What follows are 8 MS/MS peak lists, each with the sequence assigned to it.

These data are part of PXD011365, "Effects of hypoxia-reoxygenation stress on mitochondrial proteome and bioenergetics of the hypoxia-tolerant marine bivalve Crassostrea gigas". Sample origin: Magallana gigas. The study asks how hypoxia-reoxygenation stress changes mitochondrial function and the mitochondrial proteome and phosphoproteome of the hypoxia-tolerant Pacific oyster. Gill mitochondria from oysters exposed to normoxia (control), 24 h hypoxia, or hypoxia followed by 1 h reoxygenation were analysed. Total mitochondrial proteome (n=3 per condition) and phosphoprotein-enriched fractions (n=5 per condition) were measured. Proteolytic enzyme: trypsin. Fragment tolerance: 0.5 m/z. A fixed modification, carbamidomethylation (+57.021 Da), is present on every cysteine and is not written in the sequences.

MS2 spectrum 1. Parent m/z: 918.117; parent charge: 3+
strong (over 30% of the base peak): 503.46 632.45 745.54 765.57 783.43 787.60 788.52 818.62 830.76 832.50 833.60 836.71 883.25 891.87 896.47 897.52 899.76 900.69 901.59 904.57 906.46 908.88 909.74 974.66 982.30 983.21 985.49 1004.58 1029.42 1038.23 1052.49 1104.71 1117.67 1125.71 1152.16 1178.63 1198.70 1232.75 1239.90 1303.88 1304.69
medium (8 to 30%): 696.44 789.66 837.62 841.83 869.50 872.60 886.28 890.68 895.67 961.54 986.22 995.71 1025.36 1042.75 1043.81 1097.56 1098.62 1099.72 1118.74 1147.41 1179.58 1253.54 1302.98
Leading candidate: AFASGDFSPQGLTENLDGLSLEDIQK (probable)
Mods: none
Matched intensity: 35%
Order not fixed by the main ion series: A1-F7, P9-L12, T13-L16, D17-G18, D23-I24
Labelled peaks: 503.46 [y4+]; 632.45 [y5+]; 696.44 [b7+]; 745.54 [y6+]; 783.43 [b8+]; 818.62 [b16++]; 832.50 [y7+]; 833.60 [y7+ isotope]; 895.67 [b18-H2O++]; 904.57 [b18++]; 985.49 [y18++]; 995.71 [b20-H2O++]; 1004.58 [b20++]; 1029.42 [y19++]; 1099.72 [y10-H2O+]; 1117.67 [y10+]; 1118.74 [y10+ isotope]; 1125.71 [b22++]; 1178.63 [b12+]; 1179.58 [b12+ isotope]; 1239.90 [b24++]; 1303.88 [b25++]

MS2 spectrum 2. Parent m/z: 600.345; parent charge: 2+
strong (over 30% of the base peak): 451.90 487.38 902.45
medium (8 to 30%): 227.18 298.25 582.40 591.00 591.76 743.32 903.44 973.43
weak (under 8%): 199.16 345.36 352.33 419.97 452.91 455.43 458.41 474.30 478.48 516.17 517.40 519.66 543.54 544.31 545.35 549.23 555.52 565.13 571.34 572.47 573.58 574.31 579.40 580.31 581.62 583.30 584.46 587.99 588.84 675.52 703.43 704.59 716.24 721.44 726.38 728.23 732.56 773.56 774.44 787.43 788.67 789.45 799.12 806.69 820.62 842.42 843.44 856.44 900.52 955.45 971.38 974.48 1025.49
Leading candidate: ILAPM[+15.9949]LAEAVR (secure)
Mods: oxidation on M5
Matched intensity: 63%
Order not fixed by the main ion series: P4-L6, A9-V10
Labelled peaks: 199.16 [a2+]; 227.18 [b2+]; 298.25 [b3+]; 345.36 [y3+]; 451.90 [y8++]; 474.30 [y4+]; 487.38 [y9++]; 545.35 [y5+]; 591.00 [precursor-H2O++]; 726.38 [b7+]; 787.43 [y7-H2O+]; 902.45 [y8+]; 903.44 [y8+ isotope]; 955.45 [y9-H2O+]; 973.43 [y9+]; 974.48 [y9+ isotope]; 1025.49 [b10+]

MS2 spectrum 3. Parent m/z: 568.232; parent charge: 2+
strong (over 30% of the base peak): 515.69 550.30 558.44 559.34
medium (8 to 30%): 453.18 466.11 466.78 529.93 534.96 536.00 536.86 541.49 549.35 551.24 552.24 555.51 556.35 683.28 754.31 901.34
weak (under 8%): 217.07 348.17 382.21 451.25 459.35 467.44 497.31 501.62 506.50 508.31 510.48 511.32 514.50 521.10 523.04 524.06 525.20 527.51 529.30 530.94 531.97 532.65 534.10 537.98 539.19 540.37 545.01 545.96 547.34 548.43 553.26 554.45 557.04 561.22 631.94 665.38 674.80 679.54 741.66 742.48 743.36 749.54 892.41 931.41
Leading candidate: HTEESVAM[+15.9949]ES (secure)
Mods: oxidation on M8
Matched intensity: 38%
Order not fixed by the main ion series: H1-E4
Labelled peaks: 217.07 [y2-H2O+]; 382.21 [y3+]; 453.18 [y4+]; 497.31 [b4+]; 515.69 [b9++]; 552.24 [y5+]; 559.34 [precursor-H2O++]; 665.38 [b6-H2O+]; 683.28 [b6+]; 754.31 [b7+]; 901.34 [b8+]

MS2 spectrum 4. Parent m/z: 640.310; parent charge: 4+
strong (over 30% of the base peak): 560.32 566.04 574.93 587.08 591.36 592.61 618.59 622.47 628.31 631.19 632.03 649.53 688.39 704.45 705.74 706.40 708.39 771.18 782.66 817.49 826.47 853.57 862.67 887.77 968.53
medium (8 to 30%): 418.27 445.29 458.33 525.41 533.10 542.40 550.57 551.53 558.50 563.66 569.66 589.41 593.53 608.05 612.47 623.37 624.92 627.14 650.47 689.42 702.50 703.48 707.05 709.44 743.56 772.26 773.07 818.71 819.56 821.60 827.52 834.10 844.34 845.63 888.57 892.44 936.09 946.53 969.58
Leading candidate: WFDKDTVYEILPESFQDSNPK (secure)
Mods: none
Matched intensity: 27%
Order not fixed by the main ion series: W1-V7, Y8-I10, P12-S14, S18-K21
Labelled peaks: 445.29 [y4+]; 560.32 [y5+]; 574.93 [y10++]; 631.19 [y11++]; 649.53 [b10++]; 688.39 [y6+]; 689.42 [y6+ isotope]; 705.74 [b11++]; 834.10 [y14++]; 862.67 [b14++]; 892.44 [b7+]; 936.09 [b15++]

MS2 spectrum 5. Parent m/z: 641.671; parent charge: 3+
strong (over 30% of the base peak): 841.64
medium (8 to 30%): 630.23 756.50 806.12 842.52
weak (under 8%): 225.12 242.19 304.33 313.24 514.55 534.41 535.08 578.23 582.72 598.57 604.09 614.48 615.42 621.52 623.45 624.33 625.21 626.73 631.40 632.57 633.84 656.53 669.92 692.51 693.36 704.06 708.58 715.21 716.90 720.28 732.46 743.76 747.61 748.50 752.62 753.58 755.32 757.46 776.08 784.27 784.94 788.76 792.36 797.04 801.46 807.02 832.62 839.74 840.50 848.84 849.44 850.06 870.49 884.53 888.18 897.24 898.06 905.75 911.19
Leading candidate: LQAVQAAVDHQLEEMIK (secure)
Mods: none
Matched intensity: 44%
Order not fixed by the main ion series: V8-K17
Labelled peaks: 313.24 [b3+]; 621.52 [y10++]; 692.51 [y12++]; 756.50 [y13++]; 806.12 [y14++]; 841.64 [y15++]; 905.75 [y16++]

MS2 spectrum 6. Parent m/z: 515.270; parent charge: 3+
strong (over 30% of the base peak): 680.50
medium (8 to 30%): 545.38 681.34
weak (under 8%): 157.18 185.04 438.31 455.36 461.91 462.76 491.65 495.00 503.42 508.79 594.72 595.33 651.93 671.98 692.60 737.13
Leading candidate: ALGNVLEEEAKENK (probable)
Mods: none
Matched intensity: 77%
Order not fixed by the main ion series: N4-V5, L6-K14
Labelled peaks: 157.18 [a2+]; 185.04 [b2+]; 491.65 [y13+++]; 545.38 [y9++]; 651.93 [y11++]; 680.50 [y12++]; 737.13 [y13++]

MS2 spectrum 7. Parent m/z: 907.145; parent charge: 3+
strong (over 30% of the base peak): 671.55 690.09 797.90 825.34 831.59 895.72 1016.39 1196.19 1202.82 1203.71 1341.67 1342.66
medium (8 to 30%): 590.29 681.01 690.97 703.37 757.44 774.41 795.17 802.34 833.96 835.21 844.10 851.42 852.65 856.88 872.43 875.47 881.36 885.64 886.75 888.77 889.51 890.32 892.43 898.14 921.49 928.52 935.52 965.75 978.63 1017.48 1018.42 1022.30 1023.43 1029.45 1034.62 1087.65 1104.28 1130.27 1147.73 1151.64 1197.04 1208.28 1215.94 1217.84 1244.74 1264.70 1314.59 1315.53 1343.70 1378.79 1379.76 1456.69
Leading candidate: REPPKVDLSQLDPNNPELMLQASK (probable)
Mods: none
Matched intensity: 35%
Order not fixed by the main ion series: R1-E2, P3-L8, S9-L11, P13-N14, P16-E17, L18-M19, L20-Q21, A22-K24
Labelled peaks: 590.29 [b5-H2O+]; 671.55 [y12++]; 690.09 [b12++]; 795.17 [b14++]; 935.52 [b8+]; 965.75 [b17++]; 1016.39 [y9+]; 1017.48 [y9+ isotope]; 1022.30 [b9+ or b18++]; 1087.65 [b19++]; 1130.27 [y10+]; 1208.28 [b21++]; 1217.84 [y22++]; 1341.67 [y12+]; 1342.66 [y12+ isotope]; 1378.79 [b12+]; 1379.76 [b12+ isotope]; 1456.69 [y13+]

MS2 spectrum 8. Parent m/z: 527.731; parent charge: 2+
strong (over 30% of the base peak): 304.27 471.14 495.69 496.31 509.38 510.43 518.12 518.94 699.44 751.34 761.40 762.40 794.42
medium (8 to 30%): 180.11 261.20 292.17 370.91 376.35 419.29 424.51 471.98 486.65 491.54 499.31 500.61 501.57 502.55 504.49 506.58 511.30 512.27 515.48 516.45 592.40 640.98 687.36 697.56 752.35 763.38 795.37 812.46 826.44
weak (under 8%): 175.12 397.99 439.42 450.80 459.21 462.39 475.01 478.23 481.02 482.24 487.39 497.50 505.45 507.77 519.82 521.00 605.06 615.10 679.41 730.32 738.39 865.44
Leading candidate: LM[+15.9949]DM[+15.9949]LDER (secure)
Mods: oxidation on M2 and oxidation on M4
Matched intensity: 27%
Order not fixed by the main ion series: M4-L5
Labelled peaks: 175.12 [y1+]; 261.20 [b2+]; 304.27 [y2+]; 376.35 [b3+]; 397.99 [y6++]; 419.29 [y3+]; 471.14 [y7++]; 679.41 [y5+]; 751.34 [b6+]; 752.35 [b6+ isotope]; 794.42 [y6+]; 795.37 [y6+ isotope]